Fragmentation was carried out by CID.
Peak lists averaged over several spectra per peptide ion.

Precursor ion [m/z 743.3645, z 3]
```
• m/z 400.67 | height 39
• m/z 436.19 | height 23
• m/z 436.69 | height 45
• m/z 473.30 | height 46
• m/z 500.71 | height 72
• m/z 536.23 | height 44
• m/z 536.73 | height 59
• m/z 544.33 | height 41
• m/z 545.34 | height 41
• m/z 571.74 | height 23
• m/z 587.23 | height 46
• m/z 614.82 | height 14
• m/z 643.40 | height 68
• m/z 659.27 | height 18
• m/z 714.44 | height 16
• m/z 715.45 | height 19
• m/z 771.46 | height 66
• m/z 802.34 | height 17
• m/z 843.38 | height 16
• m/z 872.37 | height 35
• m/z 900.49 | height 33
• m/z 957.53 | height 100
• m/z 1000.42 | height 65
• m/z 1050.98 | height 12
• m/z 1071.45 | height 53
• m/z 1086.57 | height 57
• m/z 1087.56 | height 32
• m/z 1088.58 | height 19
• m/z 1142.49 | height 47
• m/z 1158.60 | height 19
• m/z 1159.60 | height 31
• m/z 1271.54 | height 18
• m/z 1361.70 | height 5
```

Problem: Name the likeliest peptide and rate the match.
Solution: RADN(deam)EAAAAEAAEGEGAVATKPK (prob. 99%)

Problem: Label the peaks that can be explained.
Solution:
400.67 → b8++
436.19 → b9++
473.30 → y4
500.71 → b10++
536.23 → b11++
536.73 → b11++ M+1
544.33 → y5
571.74 → b12++
587.23 → b5
614.82 → y13++
643.40 → y6
714.44 → y7
771.46 → y8
900.49 → y9
957.53 → y10
1000.42 → b10
1071.45 → b11
1086.57 → y11
1142.49 → b12
1271.54 → b13

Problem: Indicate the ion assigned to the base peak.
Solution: That peak, m/z 957.53, is y10: the last 10 residues (GEGAVATKPK), charge 1+.